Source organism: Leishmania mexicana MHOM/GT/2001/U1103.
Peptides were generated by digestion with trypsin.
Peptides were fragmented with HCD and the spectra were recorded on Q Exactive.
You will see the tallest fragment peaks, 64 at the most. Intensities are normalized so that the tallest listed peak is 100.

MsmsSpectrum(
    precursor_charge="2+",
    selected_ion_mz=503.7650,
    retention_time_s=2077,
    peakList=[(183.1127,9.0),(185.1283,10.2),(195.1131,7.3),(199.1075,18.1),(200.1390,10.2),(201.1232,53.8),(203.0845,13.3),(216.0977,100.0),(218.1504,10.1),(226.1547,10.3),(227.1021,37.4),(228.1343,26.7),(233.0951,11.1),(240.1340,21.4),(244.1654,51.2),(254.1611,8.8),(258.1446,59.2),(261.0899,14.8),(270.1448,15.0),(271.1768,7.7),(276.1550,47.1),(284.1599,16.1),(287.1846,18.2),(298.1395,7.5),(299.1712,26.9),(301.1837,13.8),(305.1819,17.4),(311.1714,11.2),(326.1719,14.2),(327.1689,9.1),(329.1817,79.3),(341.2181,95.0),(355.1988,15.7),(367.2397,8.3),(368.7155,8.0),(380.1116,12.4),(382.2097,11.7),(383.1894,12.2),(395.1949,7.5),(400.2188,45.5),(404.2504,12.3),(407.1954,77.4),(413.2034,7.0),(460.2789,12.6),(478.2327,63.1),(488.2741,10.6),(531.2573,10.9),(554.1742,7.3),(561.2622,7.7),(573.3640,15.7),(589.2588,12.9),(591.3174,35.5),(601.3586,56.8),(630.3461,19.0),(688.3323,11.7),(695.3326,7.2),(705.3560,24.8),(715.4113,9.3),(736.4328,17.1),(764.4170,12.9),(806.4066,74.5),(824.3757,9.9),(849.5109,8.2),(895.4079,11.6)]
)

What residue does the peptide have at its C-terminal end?
K = lysine.

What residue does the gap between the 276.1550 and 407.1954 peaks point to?
The distance between the peaks is 131.0404, which fits the residue mass of methionine (M), 131.0405.

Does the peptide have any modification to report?
No, none to report.

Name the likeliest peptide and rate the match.
SITNLAMEK
Confidence: 99%

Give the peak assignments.
183.1127 [b2-H2O]; 201.1232 [b2]; 258.1446 [y2-H2O]; 276.1550 [y2]; 284.1599 [b3-H2O]; 299.1712 [int NLA]; 311.1714 [int ITN-H2O]; 329.1817 [int ITN]; 395.1949 [y7-NH3++]; 400.2188 [int TNLA]; 407.1954 [y3]; 478.2327 [y4]; 591.3174 [y5]; 688.3323 [y6-NH3]; 705.3560 [y6]; 806.4066 [y7]

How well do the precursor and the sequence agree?
The m/z calculates to 503.7655, so the error is -1.0 ppm.

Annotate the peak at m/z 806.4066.
mz=806.4066; ion=y7; description=the last 7 residues (TNLAMEK), charge 1+